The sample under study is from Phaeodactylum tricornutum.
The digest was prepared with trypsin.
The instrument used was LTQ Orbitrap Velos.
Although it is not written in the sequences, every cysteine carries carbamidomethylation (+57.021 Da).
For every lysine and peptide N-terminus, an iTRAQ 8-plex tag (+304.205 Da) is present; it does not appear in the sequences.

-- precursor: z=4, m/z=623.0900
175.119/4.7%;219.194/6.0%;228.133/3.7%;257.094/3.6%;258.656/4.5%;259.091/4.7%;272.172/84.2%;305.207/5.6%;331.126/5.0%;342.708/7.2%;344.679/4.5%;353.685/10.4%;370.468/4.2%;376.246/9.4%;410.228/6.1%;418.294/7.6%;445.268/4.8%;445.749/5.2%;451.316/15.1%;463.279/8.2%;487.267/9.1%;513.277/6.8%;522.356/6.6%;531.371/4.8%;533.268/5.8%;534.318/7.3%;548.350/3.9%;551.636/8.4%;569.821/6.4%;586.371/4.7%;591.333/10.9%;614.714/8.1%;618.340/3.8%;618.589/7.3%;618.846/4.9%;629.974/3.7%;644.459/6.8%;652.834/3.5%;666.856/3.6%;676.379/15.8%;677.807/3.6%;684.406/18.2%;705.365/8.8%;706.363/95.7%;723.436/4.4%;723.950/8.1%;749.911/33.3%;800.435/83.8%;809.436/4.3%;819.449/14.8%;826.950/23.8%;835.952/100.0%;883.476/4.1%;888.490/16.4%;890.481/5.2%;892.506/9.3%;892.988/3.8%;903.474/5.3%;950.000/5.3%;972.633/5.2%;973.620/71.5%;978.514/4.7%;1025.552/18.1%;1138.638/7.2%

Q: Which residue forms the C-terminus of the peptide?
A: It is arginine (R).

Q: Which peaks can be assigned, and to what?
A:
835.952: y15 2+
706.363: b5
800.435: y14 2+
749.911: y13 2+
826.950: y15-H2O 2+
684.406: y6
1025.552: y9
888.490: y8
676.379: y12 2+
819.449: b6
591.333: b4
376.246: b1
892.506: y16 2+
705.365: y20 3+
463.279: b2
618.589: precursor-H2O 4+
534.318: b3
342.708: y6 2+
1138.638: y10
513.277: y9 2+
569.821: y10 2+
903.474: b15 2+
950.000: y17 2+
890.481: b7
331.126: int(SAGD)
618.846: precursor-NH3 4+
445.268: b2-H2O
978.514: y18 2+
175.119: y1
883.476: y16-H2O 2+

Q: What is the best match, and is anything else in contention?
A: ASAGDIATFNVLHGFPEALVR 99%

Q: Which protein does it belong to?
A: V-type proton ATPase subunit (PHATR_21030, B5Y3H8), residues 8 to 28.

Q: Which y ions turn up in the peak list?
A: y1, y6, y8, y9, y10, y12, y13, y14, y15, y16, y17, y18 and y20.